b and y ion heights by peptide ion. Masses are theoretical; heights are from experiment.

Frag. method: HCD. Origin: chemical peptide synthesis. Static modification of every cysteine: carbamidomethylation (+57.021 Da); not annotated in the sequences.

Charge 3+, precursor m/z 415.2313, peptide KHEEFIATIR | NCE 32
175.119	31	y1
195.129	1	y3++
262.627	1	b4++
266.161	7	b2
288.203	12	y2
336.161	5	b5++
389.251	35	y3
395.204	2	b3
460.288	100	y4
524.246	7	b4
573.372	14	y5
671.315	23	b5
720.440	2	y6
784.399	2	b6

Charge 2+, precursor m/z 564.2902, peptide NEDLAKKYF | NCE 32
166.086	55	y1
244.093	100	b2
328.692	2	y5++
329.150	48	y2
359.120	79	b3
385.234	14	y6++
442.747	32	y7++
457.245	51	y3
472.204	19	b4
481.751	20	b8++
507.269	30	y8++
543.241	13	b5
585.340	33	y4
656.377	41	y5
671.336	3	b6
769.461	22	y6
799.431	18	b7
884.488	40	y7
962.494	6	b8
1013.530	5	y8

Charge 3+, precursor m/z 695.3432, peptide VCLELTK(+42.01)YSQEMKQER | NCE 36
175.119	21	y1
260.106	56	b2
304.162	12	y2
373.190	9	b3
432.220	23	y3
502.233	3	b4
518.248	5	y8++
560.315	19	y4
599.780	13	y9++
684.832	17	y10++
691.356	32	y5
735.356	38	y11++
791.898	23	y12++
820.398	29	y6
856.420	16	y13++
912.962	8	y14++
948.457	29	y7
1035.489	96	y8
1198.552	100	y9
1368.658	27	y10
1469.705	18	y11

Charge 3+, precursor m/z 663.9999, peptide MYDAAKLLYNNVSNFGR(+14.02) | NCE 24
189.135	1	y1
246.156	4	y2
295.111	21	b2
393.224	4	y3
410.138	8	b3
461.230	2	y8++
481.175	4	b4
507.267	12	y4
542.762	4	y9++
552.212	4	b5
592.294	7	b10++
594.299	100	y5
649.316	28	b11++
655.846	1	y11++
680.307	1	b6
693.368	16	y6
698.850	13	b12++
719.894	9	y12++
742.366	1	b13++
755.412	13	y13++
790.931	16	y14++
793.391	5	b7
807.411	8	y7
848.444	95	y15++
906.475	12	b8
921.454	16	y8
929.976	34	y16++
1069.539	6	b9
1084.517	3	y9
1183.582	5	b10
1197.601	3	y10
1297.625	8	b11

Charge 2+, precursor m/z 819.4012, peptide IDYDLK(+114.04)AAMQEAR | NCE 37
175.119	15	y1
229.118	20	b2
246.156	18	y2
375.199	6	y3
392.182	5	b3
503.257	7	y4
507.209	15	b4
634.298	20	y5
705.335	44	y6
776.372	100	y7
1018.510	46	y8
1131.594	19	y9
1246.621	13	y10
1409.684	5	y11
1524.711	3	y12

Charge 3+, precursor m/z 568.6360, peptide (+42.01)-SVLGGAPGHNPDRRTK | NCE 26
229.118	10	b2
342.202	9	b3
399.224	3	b4
456.245	3	b5
560.363	3	y4
589.313	16	y10++
624.831	3	y11++
653.342	19	y12++
681.853	100	y13++
738.395	29	y14++